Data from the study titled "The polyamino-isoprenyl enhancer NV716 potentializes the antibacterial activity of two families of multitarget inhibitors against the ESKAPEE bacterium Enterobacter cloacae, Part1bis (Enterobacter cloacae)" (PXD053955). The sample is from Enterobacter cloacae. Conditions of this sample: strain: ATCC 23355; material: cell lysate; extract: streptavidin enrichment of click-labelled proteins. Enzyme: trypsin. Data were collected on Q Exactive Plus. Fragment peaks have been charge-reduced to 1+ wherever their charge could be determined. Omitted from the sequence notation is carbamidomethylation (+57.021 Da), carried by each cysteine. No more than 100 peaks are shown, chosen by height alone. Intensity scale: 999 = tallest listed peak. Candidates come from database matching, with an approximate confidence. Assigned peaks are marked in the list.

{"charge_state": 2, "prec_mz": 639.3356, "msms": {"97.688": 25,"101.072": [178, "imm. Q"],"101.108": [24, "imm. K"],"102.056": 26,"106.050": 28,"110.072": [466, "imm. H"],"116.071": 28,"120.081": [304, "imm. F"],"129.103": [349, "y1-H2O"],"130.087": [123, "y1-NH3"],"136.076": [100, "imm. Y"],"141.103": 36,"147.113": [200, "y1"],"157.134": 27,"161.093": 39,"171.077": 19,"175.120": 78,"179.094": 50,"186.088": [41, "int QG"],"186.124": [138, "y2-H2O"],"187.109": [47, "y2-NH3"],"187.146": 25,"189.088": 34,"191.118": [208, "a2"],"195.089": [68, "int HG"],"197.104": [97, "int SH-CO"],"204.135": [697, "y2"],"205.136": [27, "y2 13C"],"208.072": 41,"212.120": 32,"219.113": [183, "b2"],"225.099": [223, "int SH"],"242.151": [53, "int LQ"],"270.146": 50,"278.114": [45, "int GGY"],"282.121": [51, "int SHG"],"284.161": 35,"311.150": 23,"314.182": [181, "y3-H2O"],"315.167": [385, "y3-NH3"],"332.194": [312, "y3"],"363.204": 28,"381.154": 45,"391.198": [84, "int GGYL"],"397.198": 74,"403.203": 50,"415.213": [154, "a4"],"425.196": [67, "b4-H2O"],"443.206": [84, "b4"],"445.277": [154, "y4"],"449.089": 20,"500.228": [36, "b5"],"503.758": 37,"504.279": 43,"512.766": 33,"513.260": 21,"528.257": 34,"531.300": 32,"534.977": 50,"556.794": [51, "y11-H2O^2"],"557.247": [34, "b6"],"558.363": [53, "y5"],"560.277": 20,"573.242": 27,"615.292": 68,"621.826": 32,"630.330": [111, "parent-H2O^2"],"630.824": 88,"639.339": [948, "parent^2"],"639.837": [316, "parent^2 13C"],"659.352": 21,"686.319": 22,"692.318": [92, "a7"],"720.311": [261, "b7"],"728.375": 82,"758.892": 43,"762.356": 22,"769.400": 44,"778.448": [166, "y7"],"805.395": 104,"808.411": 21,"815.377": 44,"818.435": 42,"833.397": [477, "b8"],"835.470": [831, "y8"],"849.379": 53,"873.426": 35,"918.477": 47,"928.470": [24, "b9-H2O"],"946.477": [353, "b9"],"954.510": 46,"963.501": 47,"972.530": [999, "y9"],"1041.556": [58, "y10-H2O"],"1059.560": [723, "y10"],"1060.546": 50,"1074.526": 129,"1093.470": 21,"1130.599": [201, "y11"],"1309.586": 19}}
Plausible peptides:
1) FASHGGYLLQGK (confidence 99%)
Modifications: none
Molecular formula: C59H88N16O16
Matched intensity: 83%
Bonds covered: 11 of 11
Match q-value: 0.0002
Order taken from the database: none